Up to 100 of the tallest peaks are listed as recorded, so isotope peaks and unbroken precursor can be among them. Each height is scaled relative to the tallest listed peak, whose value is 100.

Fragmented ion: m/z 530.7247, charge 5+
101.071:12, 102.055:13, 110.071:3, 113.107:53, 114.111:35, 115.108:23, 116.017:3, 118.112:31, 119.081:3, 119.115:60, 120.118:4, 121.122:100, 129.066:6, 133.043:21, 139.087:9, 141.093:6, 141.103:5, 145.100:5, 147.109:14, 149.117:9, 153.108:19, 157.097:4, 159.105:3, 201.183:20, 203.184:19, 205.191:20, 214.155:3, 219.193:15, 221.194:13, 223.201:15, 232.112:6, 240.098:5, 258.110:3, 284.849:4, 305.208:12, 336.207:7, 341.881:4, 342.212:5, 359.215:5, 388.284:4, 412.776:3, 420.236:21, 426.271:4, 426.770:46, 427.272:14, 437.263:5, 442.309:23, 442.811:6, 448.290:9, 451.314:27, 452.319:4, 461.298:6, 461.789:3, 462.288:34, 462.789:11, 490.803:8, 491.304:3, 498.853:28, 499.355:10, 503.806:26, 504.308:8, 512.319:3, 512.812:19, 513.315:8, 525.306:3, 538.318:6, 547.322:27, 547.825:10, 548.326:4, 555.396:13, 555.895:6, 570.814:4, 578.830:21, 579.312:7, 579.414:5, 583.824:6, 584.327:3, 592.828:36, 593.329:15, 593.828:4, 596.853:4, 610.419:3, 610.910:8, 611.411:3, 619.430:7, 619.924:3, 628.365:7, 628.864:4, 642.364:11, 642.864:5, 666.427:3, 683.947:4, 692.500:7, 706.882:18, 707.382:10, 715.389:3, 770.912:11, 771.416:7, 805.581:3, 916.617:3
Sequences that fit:
1. [iTRAQ8plex]-DK[iTRAQ8plex]ATC[Carbamidomethyl]VEQILK[iTRAQ8plex]K[iTRAQ8plex], 99%
PTMs: an iTRAQ 8-plex tag on the N-terminus, an iTRAQ 8-plex tag on K2, carbamidomethylation on C5, an iTRAQ 8-plex tag on K11 and an iTRAQ 8-plex tag on K12
Formula: C89[13C]28H205N29[15N]4O32S
Precursor mass error: -3.7 ppm
Backbone bonds with an ion: 11 of 11
Fragment assignments:
| m/z | ion |
|---|---|
| 101.071 | immonium Q |
| 102.055 | immonium E |
| 113.107 | reporter |
| 114.111 | reporter |
| 115.108 | reporter |
| 118.112 | reporter |
| 119.115 | reporter |
| 120.118 | reporter |
| 121.122 | reporter |
| 133.043 | immonium C(cam) |
| 305.208 | whole tag |
| 420.236 | b1 |
| 426.770 | b2++ |
| 427.272 | b2++ isotope |
| 442.309 | y2++ |
| 442.811 | y2++ isotope |
| 451.314 | y1 |
| 452.319 | y1 isotope |
| 462.288 | b3++ |
| 462.789 | b3++ isotope |
| 498.853 | y3++ |
| 499.355 | y3++ isotope |
| 503.806 | b4-H2O++ |
| 504.308 | b4-H2O++ isotope |
| 512.812 | b4++ |
| 513.315 | b4++ isotope |
| 555.396 | y4++ |
| 555.895 | y4++ isotope |
| 583.824 | b5-H2O++ |
| 584.327 | b5-H2O++ isotope |
| 592.828 | b5++ |
| 593.329 | b5++ isotope |
| 593.828 | b5++ 2nd isotope |
| 610.910 | y5-NH3++ |
| 611.411 | y5-NH3++ isotope |
| 619.430 | y5++ |
| 642.364 | b6++ |
| 642.864 | b6++ isotope |
| 683.947 | y6++ |
| 706.882 | b7++ |
| 707.382 | b7++ isotope |
| 770.912 | b8++ |
| 771.416 | b8++ isotope |

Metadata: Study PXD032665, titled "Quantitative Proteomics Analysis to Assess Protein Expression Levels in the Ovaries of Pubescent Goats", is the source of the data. Derived from Capra hircus. Recorded for this sample: strain: Anhui white goat; material: ovary; itraq mix: prepubertal and pubertal ovaries. Digestion of the proteins employed trypsin. MS used: Q Exactive HF.